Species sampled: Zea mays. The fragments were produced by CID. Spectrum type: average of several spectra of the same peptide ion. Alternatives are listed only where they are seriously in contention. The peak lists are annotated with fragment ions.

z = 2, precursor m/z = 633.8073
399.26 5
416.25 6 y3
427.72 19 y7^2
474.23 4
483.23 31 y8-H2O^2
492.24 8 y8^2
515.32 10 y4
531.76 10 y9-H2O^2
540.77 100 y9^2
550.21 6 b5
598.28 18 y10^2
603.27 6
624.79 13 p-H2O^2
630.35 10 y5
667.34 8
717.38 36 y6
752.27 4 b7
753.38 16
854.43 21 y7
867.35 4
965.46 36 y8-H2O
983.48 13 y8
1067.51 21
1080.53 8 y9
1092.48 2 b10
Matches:
- ADPEHSDVLQR (99%)
Theoretical neutral mass: 1265.6000 Da
Matched intensity: 85%
Bonds covered: 9 of 10
Residues the ladder does not order: L9-Q10